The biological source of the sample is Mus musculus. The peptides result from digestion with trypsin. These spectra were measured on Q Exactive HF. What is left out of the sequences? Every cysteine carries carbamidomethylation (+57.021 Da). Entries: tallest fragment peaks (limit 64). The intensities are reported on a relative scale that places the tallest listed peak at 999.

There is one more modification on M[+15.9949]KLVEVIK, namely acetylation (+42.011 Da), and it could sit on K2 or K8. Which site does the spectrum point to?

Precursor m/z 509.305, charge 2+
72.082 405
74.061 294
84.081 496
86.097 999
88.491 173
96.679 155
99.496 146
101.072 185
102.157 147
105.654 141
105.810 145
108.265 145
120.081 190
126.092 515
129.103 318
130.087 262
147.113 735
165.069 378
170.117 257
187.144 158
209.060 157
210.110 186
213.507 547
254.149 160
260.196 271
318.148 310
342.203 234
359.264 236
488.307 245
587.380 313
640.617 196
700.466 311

What is seen for y1 at 147.113, y5 at 587.380 and y6 at 700.466 fits K2 and does not fit K8. Localized to K2: M[+15.9949]K[+42.0106]LVEVIK.

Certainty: 0.99
Interpreted peaks: {"immonium V": 72.082, "immonium K-17": 84.081, "immonium L/I": 86.097, "immonium K(ac)-17": 126.092, "y1-18": 129.103, "y1-17": 130.087, "y1": 147.113, "b2-64": 254.149, "y2": 260.196, "b2": 318.148, "int LVE": 342.203, "y3": 359.264, "y4": 488.307, "y5": 587.380, "y6": 700.466}